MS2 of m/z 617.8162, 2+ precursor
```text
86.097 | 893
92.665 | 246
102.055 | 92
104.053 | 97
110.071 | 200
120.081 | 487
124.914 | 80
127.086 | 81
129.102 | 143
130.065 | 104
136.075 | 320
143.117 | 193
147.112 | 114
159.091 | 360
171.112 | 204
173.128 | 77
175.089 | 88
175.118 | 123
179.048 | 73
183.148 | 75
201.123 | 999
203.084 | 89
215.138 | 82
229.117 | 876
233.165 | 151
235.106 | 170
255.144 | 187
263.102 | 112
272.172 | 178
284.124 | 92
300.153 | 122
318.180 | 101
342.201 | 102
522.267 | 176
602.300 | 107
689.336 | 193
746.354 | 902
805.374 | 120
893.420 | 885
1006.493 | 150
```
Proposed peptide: DLLFGSGSWPR 0.99
Modified residues: none | Explained intensity: 66% | Bond coverage: 7 of 10 | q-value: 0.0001 | Source protein: Beta-hexosaminidase subunit alpha (HEXA, P06865) | Residues: 70-80 | Species: Homo sapiens | Observed mass: 1233.618 Da | Stretches of unproven order: D1-L2, G7-W9
Labelled peaks:
```text
86.097 | 893 <immonium L/I>
92.665 | 246 <?>
102.055 | 92 <?>
104.053 | 97 <?>
110.071 | 200 <?>
120.081 | 487 <immonium F>
124.914 | 80 <?>
127.086 | 81 <?>
129.102 | 143 <?>
130.065 | 104 <?>
136.075 | 320 <?>
143.117 | 193 <?>
147.112 | 114 <?>
159.091 | 360 <immonium W>
171.112 | 204 <?>
173.128 | 77 <?>
175.089 | 88 <?>
175.118 | 123 <y1>
179.048 | 73 <?>
183.148 | 75 <?>
201.123 | 999 <a2>
203.084 | 89 <?>
215.138 | 82 <?>
229.117 | 876 <b2>
233.165 | 151 <?>
235.106 | 170 <?>
255.144 | 187 <y2-17>
263.102 | 112 <?>
272.172 | 178 <y2>
284.124 | 92 <?>
300.153 | 122 <?>
318.180 | 101 <LFG internal>
342.201 | 102 <b3>
522.267 | 176 <?>
602.300 | 107 <y5>
689.336 | 193 <y6>
746.354 | 902 <y7>
805.374 | 120 <?>
893.420 | 885 <y8>
1006.493 | 150 <y9>
```

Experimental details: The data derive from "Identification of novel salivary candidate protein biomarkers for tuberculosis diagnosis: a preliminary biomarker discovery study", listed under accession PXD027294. Origin (species): Homo sapiens. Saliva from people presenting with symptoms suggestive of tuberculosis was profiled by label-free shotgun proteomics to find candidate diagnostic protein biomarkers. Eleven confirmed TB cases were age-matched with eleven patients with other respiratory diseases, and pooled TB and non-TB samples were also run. Experimental condition: material: saliva. Digestion protease: trypsin. Fragmentation: HCD; instrument: Q Exactive.